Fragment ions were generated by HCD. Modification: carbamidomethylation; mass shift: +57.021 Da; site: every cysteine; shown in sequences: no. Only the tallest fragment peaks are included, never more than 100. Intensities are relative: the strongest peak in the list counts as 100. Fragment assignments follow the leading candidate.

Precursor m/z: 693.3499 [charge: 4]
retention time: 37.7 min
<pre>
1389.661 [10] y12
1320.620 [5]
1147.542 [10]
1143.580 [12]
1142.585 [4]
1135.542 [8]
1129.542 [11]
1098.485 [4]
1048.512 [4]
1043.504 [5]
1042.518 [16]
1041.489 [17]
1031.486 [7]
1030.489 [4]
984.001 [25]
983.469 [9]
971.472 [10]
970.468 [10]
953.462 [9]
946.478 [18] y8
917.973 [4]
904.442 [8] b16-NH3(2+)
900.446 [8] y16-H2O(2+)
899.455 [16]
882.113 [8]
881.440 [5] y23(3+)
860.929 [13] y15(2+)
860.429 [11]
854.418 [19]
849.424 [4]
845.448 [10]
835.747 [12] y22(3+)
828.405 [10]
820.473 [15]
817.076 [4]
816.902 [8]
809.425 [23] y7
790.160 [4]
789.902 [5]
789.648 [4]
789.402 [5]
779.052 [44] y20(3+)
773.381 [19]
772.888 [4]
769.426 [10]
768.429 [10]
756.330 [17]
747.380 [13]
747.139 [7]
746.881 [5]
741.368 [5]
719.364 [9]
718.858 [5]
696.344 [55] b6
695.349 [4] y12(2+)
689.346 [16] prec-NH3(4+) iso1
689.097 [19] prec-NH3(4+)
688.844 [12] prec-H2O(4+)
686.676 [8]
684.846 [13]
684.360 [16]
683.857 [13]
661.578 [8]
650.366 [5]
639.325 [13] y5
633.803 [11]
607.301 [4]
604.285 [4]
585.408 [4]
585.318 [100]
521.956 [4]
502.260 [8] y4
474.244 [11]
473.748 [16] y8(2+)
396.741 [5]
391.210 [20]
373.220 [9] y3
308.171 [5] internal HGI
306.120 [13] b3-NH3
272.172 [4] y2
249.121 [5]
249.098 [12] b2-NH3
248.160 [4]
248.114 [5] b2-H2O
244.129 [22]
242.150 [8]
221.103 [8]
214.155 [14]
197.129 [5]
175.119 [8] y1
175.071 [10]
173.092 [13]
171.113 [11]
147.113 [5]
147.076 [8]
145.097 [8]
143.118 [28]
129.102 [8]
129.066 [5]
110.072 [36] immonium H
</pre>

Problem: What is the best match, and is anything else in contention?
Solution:
1. QHGIPYTRPTETSNLEHLGHETPR | very strong, 99%

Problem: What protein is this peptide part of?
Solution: N-acetylglucosamine-1-phosphotransferase subunit gamma (GNPTG, Q9UJJ9), residues 265 to 288.

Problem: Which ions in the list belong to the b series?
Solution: b6.